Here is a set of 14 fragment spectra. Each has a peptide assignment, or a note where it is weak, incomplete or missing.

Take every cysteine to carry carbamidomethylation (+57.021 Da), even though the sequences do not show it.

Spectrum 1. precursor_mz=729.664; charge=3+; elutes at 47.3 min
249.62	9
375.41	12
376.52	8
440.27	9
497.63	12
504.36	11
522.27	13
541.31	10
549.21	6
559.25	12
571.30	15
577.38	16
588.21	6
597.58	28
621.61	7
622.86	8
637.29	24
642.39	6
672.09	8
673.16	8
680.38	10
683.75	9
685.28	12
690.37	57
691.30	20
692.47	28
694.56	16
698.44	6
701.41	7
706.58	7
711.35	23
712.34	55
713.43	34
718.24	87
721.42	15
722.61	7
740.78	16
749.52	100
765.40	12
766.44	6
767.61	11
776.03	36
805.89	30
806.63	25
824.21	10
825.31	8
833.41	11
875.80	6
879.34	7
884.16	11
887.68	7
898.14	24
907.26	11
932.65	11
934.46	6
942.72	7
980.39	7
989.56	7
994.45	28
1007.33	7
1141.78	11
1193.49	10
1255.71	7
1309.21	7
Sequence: N[Deamidated]GM[Oxidation]TGVINQNFDNQDFSLR [secure]
PTMs: deamidation on N1 and oxidation on M3 | Chemical formula: C91H139N27O34S | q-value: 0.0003
Peak assignments: 440.27 y7^2; 504.36 y4-18; 522.27 y4; 549.21 a6; 559.25 b6-18; 571.30 y9^2; 577.38 b6; 588.21 b11-18^2; 597.58 b11^2; 637.29 y5; 690.37 b7; 691.30 b7 13C; 692.47 y11^2; 749.52 y12^2; 765.40 y6; 766.44 y6 13C; 776.03 b14^2; 805.89 y13^2; 833.41 b15^2; 879.34 y7; 884.16 y15^2; 907.26 b16^2; 934.46 y16^2; 994.45 y8; 1193.49 b11; 1255.71 y10

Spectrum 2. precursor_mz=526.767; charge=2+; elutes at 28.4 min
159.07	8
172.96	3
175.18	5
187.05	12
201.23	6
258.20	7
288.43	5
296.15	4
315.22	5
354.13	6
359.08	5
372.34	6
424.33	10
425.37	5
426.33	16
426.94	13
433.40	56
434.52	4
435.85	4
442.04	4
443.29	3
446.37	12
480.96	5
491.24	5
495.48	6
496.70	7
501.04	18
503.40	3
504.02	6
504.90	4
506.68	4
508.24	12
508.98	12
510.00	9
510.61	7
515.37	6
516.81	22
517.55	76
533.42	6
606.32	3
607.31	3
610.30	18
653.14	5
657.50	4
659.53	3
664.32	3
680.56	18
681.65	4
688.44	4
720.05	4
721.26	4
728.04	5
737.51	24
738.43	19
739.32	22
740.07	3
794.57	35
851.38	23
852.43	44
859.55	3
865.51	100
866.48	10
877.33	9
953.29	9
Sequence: VTIQ[Deamidated]DYAGGK [probable]
PTMs: deamidation on Q4 | Chemical formula: C46H73N11O17 | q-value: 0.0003
Peak assignments: 187.05 y2-17; 201.23 b2; 296.15 b3-18; 315.22 y4-17; 426.33 b4-17; 426.94 y8^2; 517.55 precursor-18^2; 610.30 y6; 739.32 y7; 852.43 y8; 953.29 y9

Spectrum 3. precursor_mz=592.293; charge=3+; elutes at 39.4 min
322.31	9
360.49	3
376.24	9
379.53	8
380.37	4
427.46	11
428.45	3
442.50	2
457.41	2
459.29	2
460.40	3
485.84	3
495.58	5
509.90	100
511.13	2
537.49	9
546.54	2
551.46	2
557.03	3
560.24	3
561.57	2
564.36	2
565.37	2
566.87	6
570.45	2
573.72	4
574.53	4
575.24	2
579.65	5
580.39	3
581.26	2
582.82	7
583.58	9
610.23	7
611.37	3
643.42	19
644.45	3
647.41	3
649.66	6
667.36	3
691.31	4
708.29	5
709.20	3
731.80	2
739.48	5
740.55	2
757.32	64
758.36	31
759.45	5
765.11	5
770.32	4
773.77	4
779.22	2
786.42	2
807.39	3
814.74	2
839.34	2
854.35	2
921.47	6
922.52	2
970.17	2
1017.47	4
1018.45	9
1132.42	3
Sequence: IDVDWEYPNTPALNK [probable]
PTMs: none | Chemical formula: C81H119N19O26 | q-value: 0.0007
Peak assignments: 322.31 y6^2; 379.53 y7^2; 427.46 y8^2 or y4-18; 509.90 b8^2; 566.87 b9^2; 643.42 y6; 644.45 y6 13C; 757.32 y7; 921.47 b7; 922.52 b7 13C; 1017.47 y9; 1018.45 b8; 1132.42 b9

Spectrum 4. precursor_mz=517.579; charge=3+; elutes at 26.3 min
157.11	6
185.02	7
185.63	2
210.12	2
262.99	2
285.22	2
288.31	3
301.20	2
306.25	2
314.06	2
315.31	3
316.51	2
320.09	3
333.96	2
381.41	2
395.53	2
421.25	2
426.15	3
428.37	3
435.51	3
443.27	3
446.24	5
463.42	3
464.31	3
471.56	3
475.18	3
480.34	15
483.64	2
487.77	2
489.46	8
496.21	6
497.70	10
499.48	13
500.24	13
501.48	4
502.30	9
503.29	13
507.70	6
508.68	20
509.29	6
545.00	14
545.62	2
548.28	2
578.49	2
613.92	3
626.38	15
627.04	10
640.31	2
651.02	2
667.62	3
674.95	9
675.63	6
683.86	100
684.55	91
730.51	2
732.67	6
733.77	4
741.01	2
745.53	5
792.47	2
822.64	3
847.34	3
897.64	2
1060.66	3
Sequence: ALDYQ[Deamidated]HPAYTTGGR [probable]
PTMs: deamidation on Q5 | Chemical formula: C68H99N19O23 | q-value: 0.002 | From protein: Ecp2 effector protein-like domain-containing protein (HYQ45_004070, A0A8I2ZTS7)
Peak assignments: 185.02 b2; 480.34 y9^2; 545.00 y10^2; 626.38 y11^2; 674.95 y12-18^2; 683.86 y12^2; 1060.66 b9

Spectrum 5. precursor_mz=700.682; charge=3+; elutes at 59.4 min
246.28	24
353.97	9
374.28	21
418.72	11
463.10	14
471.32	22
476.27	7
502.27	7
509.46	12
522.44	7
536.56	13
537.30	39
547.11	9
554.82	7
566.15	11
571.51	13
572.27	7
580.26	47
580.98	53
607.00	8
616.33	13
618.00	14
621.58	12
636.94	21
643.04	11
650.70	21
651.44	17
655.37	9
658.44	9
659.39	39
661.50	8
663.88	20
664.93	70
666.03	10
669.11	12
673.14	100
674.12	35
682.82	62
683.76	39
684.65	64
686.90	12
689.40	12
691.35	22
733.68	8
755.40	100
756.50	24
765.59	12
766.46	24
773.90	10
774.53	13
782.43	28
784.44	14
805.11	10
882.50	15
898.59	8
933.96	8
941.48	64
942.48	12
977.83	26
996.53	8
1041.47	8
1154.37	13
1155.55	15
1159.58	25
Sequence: GIFHIQN[Deamidated]ANYWAFYNLK [uncertain]; alternatively GIFHIQ[Deamidated]NANYWAFYNLK [outside chance]; alternatively GIFHIQNAN[Deamidated]YWAFYNLK [outside chance]
Localization is not certain.
Peak assignments for the first candidate: 374.28 y3; 471.32 y7^2; 537.30 y4; 571.51 b10-18^2; 580.26 b10^2; 673.14 b11^2; 755.40 y6; 756.50 y6 13C; 782.43 b13^2; 882.50 b8; 941.48 y7; 942.48 y7 13C; 977.83 b16^2; 996.53 b9; 1159.58 b10

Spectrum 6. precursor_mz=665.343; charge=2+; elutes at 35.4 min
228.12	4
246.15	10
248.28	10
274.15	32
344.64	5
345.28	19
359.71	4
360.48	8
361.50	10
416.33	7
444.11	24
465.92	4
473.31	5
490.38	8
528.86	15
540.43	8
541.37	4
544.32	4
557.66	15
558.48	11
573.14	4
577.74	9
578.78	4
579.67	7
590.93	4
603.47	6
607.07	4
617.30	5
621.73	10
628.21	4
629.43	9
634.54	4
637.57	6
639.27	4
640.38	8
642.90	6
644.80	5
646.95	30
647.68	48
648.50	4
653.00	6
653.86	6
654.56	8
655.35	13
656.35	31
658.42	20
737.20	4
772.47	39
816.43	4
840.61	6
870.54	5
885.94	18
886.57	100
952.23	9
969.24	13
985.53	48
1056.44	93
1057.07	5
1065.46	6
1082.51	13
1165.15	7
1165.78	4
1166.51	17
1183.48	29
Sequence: SWAVNNPAQ[Deamidated]LTK [secure]
PTMs: deamidation on Q9 | Chemical formula: C59H92N16O19 | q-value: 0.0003
Peak assignments: 246.15 a2; 248.28 y2; 274.15 b2; 345.28 b3; 361.50 y3; 416.33 a4; 444.11 b4; 473.31 y4-17; 490.38 y4; 528.86 y10^2; 540.43 b5-18; 544.32 y5-17; 621.73 y11^2; 640.38 y6-18; 655.35 b6-17; 656.35 precursor-18^2; 658.42 y6; 772.47 y7; 840.61 b8; 886.57 y8; 969.24 b9; 985.53 y9; 1056.44 y10; 1065.46 b10-17; 1082.51 b10; 1166.51 b11-17; 1183.48 b11

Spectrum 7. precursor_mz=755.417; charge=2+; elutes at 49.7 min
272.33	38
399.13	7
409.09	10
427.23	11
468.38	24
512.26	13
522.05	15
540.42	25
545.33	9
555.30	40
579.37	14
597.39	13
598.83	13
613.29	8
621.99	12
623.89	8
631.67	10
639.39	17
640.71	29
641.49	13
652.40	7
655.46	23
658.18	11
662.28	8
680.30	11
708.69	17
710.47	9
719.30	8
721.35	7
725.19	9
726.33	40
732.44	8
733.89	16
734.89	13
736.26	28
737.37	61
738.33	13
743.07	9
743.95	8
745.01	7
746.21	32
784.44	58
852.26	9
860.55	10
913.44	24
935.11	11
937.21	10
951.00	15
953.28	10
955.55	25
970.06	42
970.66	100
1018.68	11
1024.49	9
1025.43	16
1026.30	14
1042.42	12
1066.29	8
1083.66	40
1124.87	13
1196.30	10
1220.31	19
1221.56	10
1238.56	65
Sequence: SLLLLGENN[Deamidated]SPVPR [favoured]; alternatively SLLLLGEN[Deamidated]NSPVPR [outside chance]
Localization is not certain.
Peak assignments for the first candidate: 272.33 y2; 399.13 a4; 427.23 b4; 468.38 y4; 540.42 b5; 555.30 y5; 579.37 b6-18; 597.39 b6; 598.83 y11^2; 652.40 y6-18; 655.46 y12^2; 726.33 b7; 746.21 precursor-18^2; 784.44 y7; 913.44 y8; 955.55 b9; 970.66 y9; 1024.49 b10-18; 1042.42 b10; 1083.66 y10; 1238.56 b12

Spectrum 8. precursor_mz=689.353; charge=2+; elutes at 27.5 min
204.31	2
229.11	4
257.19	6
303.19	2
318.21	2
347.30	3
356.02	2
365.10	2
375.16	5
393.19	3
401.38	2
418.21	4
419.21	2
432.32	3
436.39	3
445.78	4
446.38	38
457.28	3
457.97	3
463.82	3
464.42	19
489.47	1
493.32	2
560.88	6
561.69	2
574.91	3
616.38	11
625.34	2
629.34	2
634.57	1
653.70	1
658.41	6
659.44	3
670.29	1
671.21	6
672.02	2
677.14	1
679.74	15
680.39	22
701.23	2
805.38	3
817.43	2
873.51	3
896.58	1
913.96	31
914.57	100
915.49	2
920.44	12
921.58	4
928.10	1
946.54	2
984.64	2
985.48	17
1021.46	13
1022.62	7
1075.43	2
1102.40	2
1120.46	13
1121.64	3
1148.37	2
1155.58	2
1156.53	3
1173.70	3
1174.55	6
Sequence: AGTYAPSANIQ[Deamidated]VGK [secure]
PTMs: deamidation on Q11 | Chemical formula: C60H96N16O21 | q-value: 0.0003
Peak assignments: 375.16 b4-18; 393.19 b4; 432.32 y4; 436.39 a5; 446.38 b5-18; 457.97 y9^2; 464.42 b5; 493.32 y10^2; 574.91 y11^2; 616.38 y12-18^2; 680.39 precursor-18^2; 805.38 a9; 914.57 y9; 915.49 y9 13C; 985.48 y10; 1075.43 b11; 1156.53 b12-18; 1174.55 b12

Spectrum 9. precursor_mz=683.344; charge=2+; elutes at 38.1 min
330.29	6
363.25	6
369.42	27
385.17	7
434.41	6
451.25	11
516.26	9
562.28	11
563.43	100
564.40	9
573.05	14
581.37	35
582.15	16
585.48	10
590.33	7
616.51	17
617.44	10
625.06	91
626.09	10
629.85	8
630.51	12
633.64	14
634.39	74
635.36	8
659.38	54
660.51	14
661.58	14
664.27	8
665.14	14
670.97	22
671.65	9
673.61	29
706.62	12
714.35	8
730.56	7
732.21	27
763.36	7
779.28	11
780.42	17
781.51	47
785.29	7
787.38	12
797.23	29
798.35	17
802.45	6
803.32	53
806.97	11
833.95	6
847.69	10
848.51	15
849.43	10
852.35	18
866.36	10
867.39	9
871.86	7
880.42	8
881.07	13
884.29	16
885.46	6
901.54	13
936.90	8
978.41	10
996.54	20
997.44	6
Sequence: VLDDAAFAPYQR [probable]
PTMs: none | Chemical formula: C62H92N16O19 | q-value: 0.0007
Peak assignments: 563.43 y4; 564.40 y4 13C; 585.48 b6; 634.39 y5; 635.36 y5 13C; 714.35 b7-18; 732.21 b7; 763.36 y6-18; 781.51 y6; 785.29 b8-18; 803.32 b8; 852.35 y7

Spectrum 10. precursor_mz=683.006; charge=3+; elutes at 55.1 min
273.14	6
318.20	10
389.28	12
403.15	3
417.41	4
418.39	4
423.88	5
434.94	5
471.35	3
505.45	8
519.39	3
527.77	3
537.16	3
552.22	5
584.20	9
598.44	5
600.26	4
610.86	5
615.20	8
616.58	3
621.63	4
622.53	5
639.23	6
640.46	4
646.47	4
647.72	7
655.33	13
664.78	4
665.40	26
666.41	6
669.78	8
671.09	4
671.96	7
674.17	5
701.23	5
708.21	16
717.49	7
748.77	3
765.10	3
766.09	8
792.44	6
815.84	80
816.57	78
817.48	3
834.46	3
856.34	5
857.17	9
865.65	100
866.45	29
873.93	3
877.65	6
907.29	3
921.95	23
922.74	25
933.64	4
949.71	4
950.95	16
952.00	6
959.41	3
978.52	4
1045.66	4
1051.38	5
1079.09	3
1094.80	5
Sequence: FGLVTDFTDASQ[Deamidated]NDFLKK [uncertain]; alternatively FGLVTDFTDASQN[Deamidated]DFLKK [uncertain]
Localization is not certain.
Peak assignments for the first candidate: 318.20 b3; 389.28 a4; 584.20 y10^2; 708.21 y12^2; 815.84 y14^2; 865.65 y15^2; 921.95 y16^2; 950.95 b17^2 or y17^2

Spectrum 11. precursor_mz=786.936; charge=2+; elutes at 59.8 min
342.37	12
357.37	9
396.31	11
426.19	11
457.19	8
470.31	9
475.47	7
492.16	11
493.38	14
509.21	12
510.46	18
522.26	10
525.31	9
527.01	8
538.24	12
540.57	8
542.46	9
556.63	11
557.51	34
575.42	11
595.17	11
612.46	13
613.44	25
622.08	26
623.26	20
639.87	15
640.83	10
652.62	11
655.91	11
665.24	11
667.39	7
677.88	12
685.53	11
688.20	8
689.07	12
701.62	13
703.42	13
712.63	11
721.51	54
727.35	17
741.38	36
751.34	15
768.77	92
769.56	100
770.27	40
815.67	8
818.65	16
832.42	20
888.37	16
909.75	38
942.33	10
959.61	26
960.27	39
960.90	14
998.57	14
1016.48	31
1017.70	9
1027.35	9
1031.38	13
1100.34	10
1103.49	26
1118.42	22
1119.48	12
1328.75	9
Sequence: EVLLSAGAFQSPQLL [uncertain]; alternatively EVILSAGAFQSPQLL [uncertain]
Mass alone cannot separate the I and L versions.
Peak assignments for the first candidate: 342.37 b3; 470.31 y4; 542.46 b5; 557.51 y5; 595.17 b6-18; 613.44 b6; 667.39 y6-18; 685.53 y6; 741.38 b8; 832.42 y7; 888.37 b9; 960.27 y9; 998.57 b10-18; 1016.48 b10; 1031.38 y10; 1103.49 b11; 1118.42 y11; 1119.48 y11 13C; 1328.75 b13

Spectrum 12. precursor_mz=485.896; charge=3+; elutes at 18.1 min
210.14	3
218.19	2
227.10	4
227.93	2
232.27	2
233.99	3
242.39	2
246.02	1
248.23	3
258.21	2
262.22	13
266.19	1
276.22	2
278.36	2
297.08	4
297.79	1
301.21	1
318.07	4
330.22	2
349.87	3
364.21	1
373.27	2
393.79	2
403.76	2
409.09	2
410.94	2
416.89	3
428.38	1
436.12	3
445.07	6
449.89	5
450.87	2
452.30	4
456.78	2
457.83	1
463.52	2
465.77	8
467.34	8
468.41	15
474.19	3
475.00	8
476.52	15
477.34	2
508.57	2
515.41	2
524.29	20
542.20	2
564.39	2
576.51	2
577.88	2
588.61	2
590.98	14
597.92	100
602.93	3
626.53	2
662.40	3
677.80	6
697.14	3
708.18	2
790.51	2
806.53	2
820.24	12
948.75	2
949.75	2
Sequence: TCFVKPSCTE[Methyl]GR [probable]
PTMs: methylation on E10 | Chemical formula: C60H98N18O20S2 | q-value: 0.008
Peak assignments: 232.27 y2; 262.22 b2; 465.77 y8-18^2; 475.00 y8^2; 476.52 y4; 477.34 y4 13C; 524.29 y9^2; 597.92 y10^2; 677.80 y11^2; 820.24 y7 or b7

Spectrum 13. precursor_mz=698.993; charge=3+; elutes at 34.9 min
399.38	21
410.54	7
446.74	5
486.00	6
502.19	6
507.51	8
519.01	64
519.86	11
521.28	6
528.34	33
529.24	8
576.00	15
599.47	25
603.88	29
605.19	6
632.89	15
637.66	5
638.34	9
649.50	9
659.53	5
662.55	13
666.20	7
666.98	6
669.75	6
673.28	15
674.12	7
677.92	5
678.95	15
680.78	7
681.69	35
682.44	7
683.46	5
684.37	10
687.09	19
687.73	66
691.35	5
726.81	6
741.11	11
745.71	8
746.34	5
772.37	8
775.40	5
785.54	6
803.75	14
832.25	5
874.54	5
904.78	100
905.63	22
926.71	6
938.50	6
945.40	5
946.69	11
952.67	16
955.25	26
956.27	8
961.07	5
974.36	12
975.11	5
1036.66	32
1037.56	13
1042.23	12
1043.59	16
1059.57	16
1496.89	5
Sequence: WTSDDKVINPN[Ammonia-loss]GWAESHR [uncertain]
Peak assignments: 399.38 y3; 519.01 y9^2; 528.34 y4; 529.24 y4 13C; 576.00 y10^2; 599.47 y5; 605.19 b5; 681.69 y12^2; 746.34 y13^2; 785.54 y6; 803.75 y14^2; 904.78 y16^2; 955.25 y17^2; 961.07 b17^2; 1036.66 y9; 1037.56 y9 13C; 1059.57 b9; 1496.89 b13

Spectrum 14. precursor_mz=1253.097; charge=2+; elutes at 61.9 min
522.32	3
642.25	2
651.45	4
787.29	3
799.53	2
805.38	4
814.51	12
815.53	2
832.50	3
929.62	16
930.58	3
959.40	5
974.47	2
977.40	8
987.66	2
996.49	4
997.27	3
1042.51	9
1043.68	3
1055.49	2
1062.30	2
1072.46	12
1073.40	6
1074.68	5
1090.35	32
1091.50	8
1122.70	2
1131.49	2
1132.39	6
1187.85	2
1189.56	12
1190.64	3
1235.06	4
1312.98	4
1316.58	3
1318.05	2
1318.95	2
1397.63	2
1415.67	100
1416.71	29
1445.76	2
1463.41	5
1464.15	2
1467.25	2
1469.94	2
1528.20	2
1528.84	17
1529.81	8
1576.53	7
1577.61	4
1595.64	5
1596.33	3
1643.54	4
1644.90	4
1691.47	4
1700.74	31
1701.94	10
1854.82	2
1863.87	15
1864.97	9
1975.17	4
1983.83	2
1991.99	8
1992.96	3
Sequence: VE[Methyl]DGVQYGDLPEFLDYEYIAR [favoured]; alternatively VED[Methyl]GVQYGDLPEFLDYEYIAR [outside chance]
Localization is not certain.
Peak assignments for the first candidate: 522.32 y4; 642.25 b6; 651.45 y5; 787.29 b7-18; 805.38 b7; 814.51 y6; 815.53 y6 13C; 929.62 y7; 930.58 y7 13C; 959.40 b9-18; 977.40 b9; 996.49 y16^2; 1042.51 y8; 1043.68 y8 13C; 1072.46 b10-18; 1074.68 y18^2; 1090.35 b10; 1091.50 b10 13C; 1189.56 y9; 1190.64 y9 13C; 1316.58 b12; 1397.63 y11-18; 1415.67 y11; 1416.71 y11 13C; 1445.76 b13-18; 1528.84 y12; 1529.81 y12 13C; 1700.74 y14; 1701.94 y14 13C; 1854.82 b16; 1863.87 y15; 1864.97 y15 13C; 1983.83 b17; 1991.99 y16; 1992.96 y16 13C

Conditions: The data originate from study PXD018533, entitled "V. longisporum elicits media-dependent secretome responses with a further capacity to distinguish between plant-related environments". The origin of the sample is Verticillium longisporum. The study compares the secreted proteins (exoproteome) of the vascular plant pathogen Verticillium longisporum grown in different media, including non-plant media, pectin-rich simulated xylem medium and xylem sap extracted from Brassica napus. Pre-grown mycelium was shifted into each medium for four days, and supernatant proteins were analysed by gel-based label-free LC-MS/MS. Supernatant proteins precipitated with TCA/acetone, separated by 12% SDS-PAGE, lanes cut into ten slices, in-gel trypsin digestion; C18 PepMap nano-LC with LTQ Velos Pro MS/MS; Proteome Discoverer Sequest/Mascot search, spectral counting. The sample: strain: Vl43; material: culture supernatant (exoproteome); medium: simulated xylem medium; time: 4 days in test medium after 4 days pre-culture. Protein digestion was performed with trypsin. Spectra were recorded on LTQ Orbitrap Velos using CID fragmentation. Low-resolution MS/MS; allow 0.5 m/z on fragment masses.